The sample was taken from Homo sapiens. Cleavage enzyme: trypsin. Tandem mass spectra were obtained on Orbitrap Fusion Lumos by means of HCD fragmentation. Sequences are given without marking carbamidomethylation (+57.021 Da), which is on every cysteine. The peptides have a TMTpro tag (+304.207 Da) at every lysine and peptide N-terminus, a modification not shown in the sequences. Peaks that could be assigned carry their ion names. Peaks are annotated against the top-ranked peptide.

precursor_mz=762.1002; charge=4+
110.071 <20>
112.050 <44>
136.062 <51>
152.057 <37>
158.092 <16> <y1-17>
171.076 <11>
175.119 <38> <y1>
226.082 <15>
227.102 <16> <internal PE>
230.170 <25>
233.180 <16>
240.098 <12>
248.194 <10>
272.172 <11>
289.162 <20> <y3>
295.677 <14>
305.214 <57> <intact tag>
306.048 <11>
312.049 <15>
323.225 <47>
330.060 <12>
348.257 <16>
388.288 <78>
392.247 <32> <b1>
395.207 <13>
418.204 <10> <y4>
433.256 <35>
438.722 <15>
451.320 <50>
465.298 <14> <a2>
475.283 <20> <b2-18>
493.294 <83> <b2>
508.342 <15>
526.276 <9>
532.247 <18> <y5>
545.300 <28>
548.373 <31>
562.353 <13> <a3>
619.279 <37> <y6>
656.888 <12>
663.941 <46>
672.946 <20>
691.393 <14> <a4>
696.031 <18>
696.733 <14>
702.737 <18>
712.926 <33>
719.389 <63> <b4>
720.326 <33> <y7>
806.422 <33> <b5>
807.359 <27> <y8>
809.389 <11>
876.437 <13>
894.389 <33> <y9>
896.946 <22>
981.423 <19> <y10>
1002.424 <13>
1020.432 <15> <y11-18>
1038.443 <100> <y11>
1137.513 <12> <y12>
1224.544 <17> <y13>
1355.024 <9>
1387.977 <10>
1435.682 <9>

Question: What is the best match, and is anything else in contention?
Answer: STPESGDS(+79.97)DKESVGSSSTSNEGGR, 90%; else STPES(+79.97)GDSDKESVGSSSTSNEGGR, 5%
The fragments leave the site open.

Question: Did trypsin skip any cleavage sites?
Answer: Yes, 1; the enzyme did not cut after K10.

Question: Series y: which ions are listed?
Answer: y1, y3, y4, y5, y6, y7, y8, y9, y10, y11, y12 and y13.

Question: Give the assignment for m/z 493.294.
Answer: Peak at m/z 493.294, assigned b2: the first 2 residues (ST), charge 1+.